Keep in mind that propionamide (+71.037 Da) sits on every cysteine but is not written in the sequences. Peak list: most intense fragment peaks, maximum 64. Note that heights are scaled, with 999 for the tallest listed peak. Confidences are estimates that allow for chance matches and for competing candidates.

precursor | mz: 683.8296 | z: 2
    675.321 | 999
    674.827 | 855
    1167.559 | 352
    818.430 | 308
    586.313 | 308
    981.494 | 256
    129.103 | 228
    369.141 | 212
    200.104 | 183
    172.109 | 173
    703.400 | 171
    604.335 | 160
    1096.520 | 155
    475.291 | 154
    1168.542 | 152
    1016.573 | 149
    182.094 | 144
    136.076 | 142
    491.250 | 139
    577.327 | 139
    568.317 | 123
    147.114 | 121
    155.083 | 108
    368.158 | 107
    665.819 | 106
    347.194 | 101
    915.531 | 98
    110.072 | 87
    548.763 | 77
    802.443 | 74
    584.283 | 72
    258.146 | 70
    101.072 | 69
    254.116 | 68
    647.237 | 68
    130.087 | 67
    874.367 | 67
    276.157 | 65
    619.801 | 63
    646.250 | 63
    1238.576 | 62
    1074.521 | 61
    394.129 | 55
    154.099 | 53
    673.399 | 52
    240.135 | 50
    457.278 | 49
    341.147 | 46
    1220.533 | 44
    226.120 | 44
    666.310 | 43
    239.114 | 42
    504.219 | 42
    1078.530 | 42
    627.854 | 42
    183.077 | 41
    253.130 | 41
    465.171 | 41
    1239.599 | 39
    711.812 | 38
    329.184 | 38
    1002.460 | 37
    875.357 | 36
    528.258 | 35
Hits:
#1 QAADYDVEKAEK	confident
Formula: C58H91N15O23; Calculated monoisotopic mass: 1365.6412 Da; Error: +2.5 ppm; Explained intensity: 73%; Backbone bonds with an ion: 11 of 11; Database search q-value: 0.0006; Cleavage: one end was not made by the enzyme; Residues the ladder does not order: none
Fragment ions:
mz,ion
101.07,a1
129.10,y1-H2O
130.09,y1-NH3
136.08,immonium Y
147.11,y1
172.11,a2
182.09,b2-H2O
183.08,b2-NH3
200.10,b2
253.13,b3-H2O
254.12,b3-NH3
258.15,y2-H2O
276.16,y2
329.18,y3-H2O
347.19,y3
368.16,b4-H2O
369.14,b4-NH3
394.13,internal DYD
457.28,y4-H2O
475.29,y4
491.25,y8^2
548.76,y9^2
584.28,y10^2
604.34,y5
619.80,y11^2
646.25,b6-H2O
647.24,b6-NH3
674.83,precursor-H2O^2
675.32,precursor-NH3^2
703.40,y6
818.43,y7
874.37,b8-H2O
981.49,y8
1002.46,b9-H2O
1096.52,y9
1167.56,y10

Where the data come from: Sample species: Desulfofundulus sp. TPOSR. Recorded for this sample: strain: TPOSR (DSM 110707); genome: GCF_011393055.1; material: cells; treatment: lactate (20 mM) as electron donor; time: mid-exponential phase. Proteins were subjected to digestion with trypsin. Measured on Orbitrap Exploris 480 (HCD).